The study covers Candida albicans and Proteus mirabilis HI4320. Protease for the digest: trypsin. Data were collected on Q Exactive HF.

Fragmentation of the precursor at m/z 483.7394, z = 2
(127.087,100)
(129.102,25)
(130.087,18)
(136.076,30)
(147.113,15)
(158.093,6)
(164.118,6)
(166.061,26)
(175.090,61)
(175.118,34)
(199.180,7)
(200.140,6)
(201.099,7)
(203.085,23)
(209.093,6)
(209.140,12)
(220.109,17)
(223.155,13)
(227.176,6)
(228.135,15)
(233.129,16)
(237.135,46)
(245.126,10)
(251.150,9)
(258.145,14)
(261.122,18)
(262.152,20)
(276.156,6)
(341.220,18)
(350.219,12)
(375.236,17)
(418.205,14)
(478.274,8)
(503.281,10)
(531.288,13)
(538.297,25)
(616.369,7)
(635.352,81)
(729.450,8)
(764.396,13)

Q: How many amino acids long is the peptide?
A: Residues: 8.

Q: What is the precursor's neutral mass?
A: Subtract 1.00728 from the m/z and multiply the result by 2: 965.464 Da.

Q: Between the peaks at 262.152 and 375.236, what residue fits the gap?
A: The interval measures 113.084 and matches leucine or isoleucine (L/I), residue mass 113.084.

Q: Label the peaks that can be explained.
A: 136.076 is immonium Y, 158.093 is y_1-17, 175.090 is a_2, 175.118 is y_1, 203.085 is b_2, 233.129 is PY-28 internal, 245.126 is y_2-17, 261.122 is PY internal, 262.152 is y_2, 375.236 is y_3, 538.297 is y_4, 635.352 is y_5, 764.396 is y_6

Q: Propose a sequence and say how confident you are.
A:
1) AMEPYLSR, confident
Likely also present: VHIINLEK, 2+, precursor 483.29. Ions: 147.113 is y_1, 237.135 is b_2, 276.156 is y_2, 350.219 is b_3, 503.281 is y_4, 616.369 is y_5, 729.450 is y_6